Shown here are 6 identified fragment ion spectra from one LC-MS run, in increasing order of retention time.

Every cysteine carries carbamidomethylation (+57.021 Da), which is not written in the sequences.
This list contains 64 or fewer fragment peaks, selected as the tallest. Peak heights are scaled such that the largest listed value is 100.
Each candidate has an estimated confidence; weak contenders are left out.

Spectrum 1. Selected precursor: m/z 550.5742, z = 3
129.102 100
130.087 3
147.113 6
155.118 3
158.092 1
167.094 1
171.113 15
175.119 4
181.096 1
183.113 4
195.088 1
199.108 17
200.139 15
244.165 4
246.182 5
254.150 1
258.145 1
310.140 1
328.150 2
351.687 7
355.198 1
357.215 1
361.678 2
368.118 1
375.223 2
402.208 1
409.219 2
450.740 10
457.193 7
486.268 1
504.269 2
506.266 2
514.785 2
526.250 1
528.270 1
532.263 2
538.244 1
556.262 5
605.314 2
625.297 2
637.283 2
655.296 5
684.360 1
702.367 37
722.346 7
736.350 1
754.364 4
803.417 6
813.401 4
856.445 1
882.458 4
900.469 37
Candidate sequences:
* DDHTAGHGHPTDAYR (0.90)
Bond coverage: 5 of 14
Assigned peaks:
129.102 100 ?
130.087 3 ?
147.113 6 ?
155.118 3 ?
158.092 1 y1-NH3
167.094 1 ?
171.113 15 ?
175.119 4 y1
181.096 1 ?
183.113 4 ?
195.088 1 ?
199.108 17 ?
200.139 15 ?
244.165 4 ?
246.182 5 ?
254.150 1 ?
258.145 1 ?
310.140 1 ?
328.150 2 ?
351.687 7 ?
355.198 1 ?
357.215 1 ?
361.678 2 y6(2+)
368.118 1 b3
375.223 2 ?
402.208 1 ?
409.219 2 y3
450.740 10 ?
457.193 7 ?
486.268 1 ?
504.269 2 ?
506.266 2 ?
514.785 2 ?
526.250 1 ?
528.270 1 ?
532.263 2 ?
538.244 1 ?
556.262 5 ?
605.314 2 ?
625.297 2 y5
637.283 2 ?
655.296 5 ?
684.360 1 ?
702.367 37 ?
722.346 7 y6
736.350 1 ?
754.364 4 ?
803.417 6 ?
813.401 4 ?
856.445 1 ?
882.458 4 ?
900.469 37 ?

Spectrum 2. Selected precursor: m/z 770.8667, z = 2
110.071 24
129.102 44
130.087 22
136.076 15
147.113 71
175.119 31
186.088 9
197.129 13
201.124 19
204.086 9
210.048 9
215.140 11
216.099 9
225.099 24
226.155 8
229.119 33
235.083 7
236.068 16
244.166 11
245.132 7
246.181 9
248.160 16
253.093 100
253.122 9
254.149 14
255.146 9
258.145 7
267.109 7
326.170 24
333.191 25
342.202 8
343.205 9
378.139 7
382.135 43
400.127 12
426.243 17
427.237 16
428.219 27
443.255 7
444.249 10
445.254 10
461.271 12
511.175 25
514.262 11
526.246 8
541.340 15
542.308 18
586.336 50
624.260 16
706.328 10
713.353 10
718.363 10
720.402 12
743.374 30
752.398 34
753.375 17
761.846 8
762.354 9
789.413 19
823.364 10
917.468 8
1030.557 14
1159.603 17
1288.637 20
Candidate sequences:
* DHEELQAQENTVK (0.99)
Bond coverage: 10 of 12
Assigned peaks:
110.071 24 imm(H)
129.102 44 y1-H2O
130.087 22 y1-NH3
136.076 15 ?
147.113 71 y1
175.119 31 ?
186.088 9 ?
197.129 13 ?
201.124 19 int(TV)
204.086 9 ?
210.048 9 ?
215.140 11 ?
216.099 9 int(NT)
225.099 24 a2
226.155 8 ?
229.119 33 ?
235.083 7 b2-H2O
236.068 16 ?
244.166 11 ?
245.132 7 ?
246.181 9 y2
248.160 16 ?
253.093 100 b2
253.122 9 ?
254.149 14 ?
255.146 9 ?
258.145 7 ?
267.109 7 int(HE)
326.170 24 ?
333.191 25 ?
342.202 8 ?
343.205 9 ?
378.139 7 ?
382.135 43 b3
400.127 12 ?
426.243 17 ?
427.237 16 ?
428.219 27 ?
443.255 7 y4-H2O
444.249 10 y4-NH3
445.254 10 ?
461.271 12 y4
511.175 25 b4
514.262 11 ?
526.246 8 ?
541.340 15 ?
542.308 18 ?
586.336 50 ?
624.260 16 b5
706.328 10 ?
713.353 10 y12(2+)
718.363 10 y6
720.402 12 ?
743.374 30 ?
752.398 34 ?
753.375 17 ?
761.846 8 ?
762.354 9 p-NH3(2+)
789.413 19 y7
823.364 10 b7
917.468 8 y8
1030.557 14 y9
1159.603 17 y10
1288.637 20 y11

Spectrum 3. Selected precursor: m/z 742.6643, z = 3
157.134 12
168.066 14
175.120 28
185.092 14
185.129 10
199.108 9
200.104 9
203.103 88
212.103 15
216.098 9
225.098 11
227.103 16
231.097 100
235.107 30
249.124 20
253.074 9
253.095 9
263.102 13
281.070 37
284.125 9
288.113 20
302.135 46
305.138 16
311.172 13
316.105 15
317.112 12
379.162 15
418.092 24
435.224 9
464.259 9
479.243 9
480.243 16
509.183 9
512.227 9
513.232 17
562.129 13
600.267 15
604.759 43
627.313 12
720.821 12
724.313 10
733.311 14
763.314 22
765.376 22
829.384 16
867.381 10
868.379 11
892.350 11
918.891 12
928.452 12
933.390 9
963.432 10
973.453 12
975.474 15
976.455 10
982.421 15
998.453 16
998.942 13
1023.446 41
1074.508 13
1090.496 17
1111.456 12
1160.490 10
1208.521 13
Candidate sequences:
* TEAAQEADHLHPYYSHDEL (0.90)
Bond coverage: 7 of 18
Assigned peaks:
157.134 12 ?
168.066 14 ?
175.120 28 ?
185.092 14 ?
185.129 10 ?
199.108 9 ?
200.104 9 ?
203.103 88 a2
212.103 15 ?
216.098 9 ?
225.098 11 ?
227.103 16 ?
231.097 100 b2
235.107 30 ?
249.124 20 ?
253.074 9 ?
253.095 9 ?
263.102 13 ?
281.070 37 ?
284.125 9 b3-H2O
288.113 20 ?
302.135 46 b3
305.138 16 ?
311.172 13 ?
316.105 15 ?
317.112 12 ?
379.162 15 ?
418.092 24 ?
435.224 9 ?
464.259 9 ?
479.243 9 ?
480.243 16 ?
509.183 9 ?
512.227 9 y8(2+)
513.232 17 y4
562.129 13 ?
600.267 15 y5
604.759 43 ?
627.313 12 ?
720.821 12 ?
724.313 10 ?
733.311 14 ?
763.314 22 y6
765.376 22 ?
829.384 16 ?
867.381 10 ?
868.379 11 ?
892.350 11 ?
918.891 12 y15-NH3(2+)
928.452 12 ?
933.390 9 ?
963.432 10 ?
973.453 12 ?
975.474 15 ?
976.455 10 ?
982.421 15 ?
998.453 16 y17(2+)
998.942 13 ?
1023.446 41 y8
1074.508 13 ?
1090.496 17 ?
1111.456 12 ?
1160.490 10 y9
1208.521 13 ?

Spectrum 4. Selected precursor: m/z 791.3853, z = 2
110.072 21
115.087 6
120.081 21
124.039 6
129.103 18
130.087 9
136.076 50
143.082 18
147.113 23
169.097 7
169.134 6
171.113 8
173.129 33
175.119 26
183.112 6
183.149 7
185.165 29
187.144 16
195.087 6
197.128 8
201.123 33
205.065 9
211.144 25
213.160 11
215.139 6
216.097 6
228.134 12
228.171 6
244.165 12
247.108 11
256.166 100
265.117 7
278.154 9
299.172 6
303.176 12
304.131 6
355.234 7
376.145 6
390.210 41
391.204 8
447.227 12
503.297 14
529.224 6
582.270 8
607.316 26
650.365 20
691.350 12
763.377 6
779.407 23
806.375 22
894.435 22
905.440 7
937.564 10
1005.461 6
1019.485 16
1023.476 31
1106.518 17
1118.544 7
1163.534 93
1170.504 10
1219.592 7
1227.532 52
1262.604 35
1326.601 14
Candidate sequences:
* AAIVGM[Oxidation]EDEFISGAR (0.99)
Bond coverage: 12 of 14
Assigned peaks:
110.072 21 ?
115.087 6 a2
120.081 21 imm(F)
124.039 6 ?
129.103 18 ?
130.087 9 ?
136.076 50 ?
143.082 18 b2
147.113 23 ?
169.097 7 ?
169.134 6 ?
171.113 8 ?
173.129 33 ?
175.119 26 y1
183.112 6 ?
183.149 7 ?
185.165 29 ?
187.144 16 ?
195.087 6 ?
197.128 8 ?
201.123 33 ?
205.065 9 ?
211.144 25 ?
213.160 11 ?
215.139 6 ?
216.097 6 int(SGA)
228.134 12 ?
228.171 6 a3
244.165 12 ?
247.108 11 ?
256.166 100 b3
265.117 7 ?
278.154 9 ?
299.172 6 ?
303.176 12 y3
304.131 6 int(VGM[Oxidation])
355.234 7 b4
376.145 6 ?
390.210 41 y4
391.204 8 ?
447.227 12 ?
503.297 14 y5
529.224 6 ?
582.270 8 ?
607.316 26 ?
650.365 20 y6
691.350 12 ?
763.377 6 ?
779.407 23 y7
806.375 22 ?
894.435 22 y8
905.440 7 ?
937.564 10 ?
1005.461 6 y9-H2O
1019.485 16 ?
1023.476 31 y9
1106.518 17 y10-CH4SO
1118.544 7 ?
1163.534 93 y11-CH4SO
1170.504 10 y10
1219.592 7 ?
1227.532 52 y11
1262.604 35 y12-CH4SO
1326.601 14 y12

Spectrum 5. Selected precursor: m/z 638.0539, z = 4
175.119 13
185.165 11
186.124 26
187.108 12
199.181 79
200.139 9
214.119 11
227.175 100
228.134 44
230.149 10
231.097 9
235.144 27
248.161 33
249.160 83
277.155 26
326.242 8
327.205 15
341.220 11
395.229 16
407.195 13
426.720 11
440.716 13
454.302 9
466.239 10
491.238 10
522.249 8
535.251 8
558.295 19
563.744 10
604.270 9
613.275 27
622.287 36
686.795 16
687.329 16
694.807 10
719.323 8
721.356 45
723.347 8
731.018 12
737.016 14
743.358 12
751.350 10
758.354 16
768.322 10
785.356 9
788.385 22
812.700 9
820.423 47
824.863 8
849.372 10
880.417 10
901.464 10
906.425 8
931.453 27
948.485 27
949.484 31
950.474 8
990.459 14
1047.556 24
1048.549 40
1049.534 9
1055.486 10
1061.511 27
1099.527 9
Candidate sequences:
* LYVSGVREDHTEDM[Oxidation]LTEYFTK (0.90)
Bond coverage: 9 of 20
Assigned peaks:
175.119 13 ?
185.165 11 ?
186.124 26 ?
187.108 12 ?
199.181 79 ?
200.139 9 ?
214.119 11 ?
227.175 100 ?
228.134 44 ?
230.149 10 y2-H2O
231.097 9 ?
235.144 27 ?
248.161 33 y2
249.160 83 a2
277.155 26 b2
326.242 8 ?
327.205 15 ?
341.220 11 ?
395.229 16 y3
407.195 13 int(YVSG)
426.720 11 ?
440.716 13 ?
454.302 9 ?
466.239 10 ?
491.238 10 ?
522.249 8 ?
535.251 8 ?
558.295 19 y4
563.744 10 ?
604.270 9 ?
613.275 27 ?
622.287 36 ?
686.795 16 ?
687.329 16 y5
694.807 10 ?
719.323 8 ?
721.356 45 ?
723.347 8 ?
731.018 12 ?
737.016 14 ?
743.358 12 ?
751.350 10 b13(2+)
758.354 16 y19(3+)
768.322 10 ?
785.356 9 ?
788.385 22 y6
812.700 9 y20(3+)
820.423 47 ?
824.863 8 b14(2+)
849.372 10 ?
880.417 10 ?
901.464 10 y7
906.425 8 ?
931.453 27 ?
948.485 27 ?
949.484 31 ?
950.474 8 ?
990.459 14 ?
1047.556 24 ?
1048.549 40 ?
1049.534 9 ?
1055.486 10 ?
1061.511 27 ?
1099.527 9 y9-CH4SO

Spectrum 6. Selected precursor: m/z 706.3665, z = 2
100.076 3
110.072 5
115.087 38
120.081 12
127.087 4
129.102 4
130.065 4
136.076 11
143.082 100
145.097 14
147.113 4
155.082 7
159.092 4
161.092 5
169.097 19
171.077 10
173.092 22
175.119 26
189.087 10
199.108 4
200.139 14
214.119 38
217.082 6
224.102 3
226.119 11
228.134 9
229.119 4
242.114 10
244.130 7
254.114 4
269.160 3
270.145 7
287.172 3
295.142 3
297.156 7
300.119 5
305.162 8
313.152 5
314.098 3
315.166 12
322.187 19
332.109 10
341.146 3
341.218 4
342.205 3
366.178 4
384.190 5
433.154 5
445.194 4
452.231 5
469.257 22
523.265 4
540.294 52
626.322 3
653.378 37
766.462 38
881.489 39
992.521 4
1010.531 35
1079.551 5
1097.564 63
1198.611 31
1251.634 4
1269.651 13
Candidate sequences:
* AAATSEDLLAFFR (0.99)
Bond coverage: 11 of 12
Assigned peaks:
100.076 3 ?
110.072 5 ?
115.087 38 a2
120.081 12 imm(F)
127.087 4 ?
129.102 4 ?
130.065 4 ?
136.076 11 ?
143.082 100 b2
145.097 14 int(AT-CO)
147.113 4 ?
155.082 7 int(AT-H2O)
159.092 4 ?
161.092 5 int(TS-CO)
169.097 19 ?
171.077 10 int(TS-H2O)
173.092 22 int(AT)
175.119 26 y1
189.087 10 int(TS)
199.108 4 ?
200.139 14 ?
214.119 38 b3
217.082 6 int(SE)
224.102 3 ?
226.119 11 int(AAT-H2O)
228.134 9 ?
229.119 4 int(DL)
242.114 10 ?
244.130 7 int(AAT)
254.114 4 ?
269.160 3 ?
270.145 7 ?
287.172 3 a4
295.142 3 int(FF)
297.156 7 b4-H2O
300.119 5 ?
305.162 8 y2-NH3
313.152 5 ?
314.098 3 int(SED-H2O)
315.166 12 b4
322.187 19 y2
332.109 10 int(SED)
341.146 3 ?
341.218 4 ?
342.205 3 int(DLL)
366.178 4 ?
384.190 5 b5-H2O
433.154 5 int(TSED)
445.194 4 int(SEDL)
452.231 5 y3-NH3
469.257 22 y3
523.265 4 y4-NH3
540.294 52 y4
626.322 3 y11-H2O(2+)
653.378 37 y5
766.462 38 y6
881.489 39 y7
992.521 4 y8-H2O
1010.531 35 y8
1079.551 5 y9-H2O
1097.564 63 y9
1198.611 31 y10
1251.634 4 y11-H2O
1269.651 13 y11

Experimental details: Organisms in this study: Caenorhabditis elegans and Homo sapiens. The study examines how metazoan cells clear proteins made by stop codon readthrough into the 3′UTR, involving the BAG6 chaperone complex and the ribosome collision sensor GCN1. Proteomics covers affinity pull-downs (GFP-Trap interactome and mRNA pull-down of a YFP reporter) from C. elegans and samples from human HEK293 cells. The protein sample was treated with trypsin for digestion. Instrument: Q Exactive HF (fragmentation by HCD).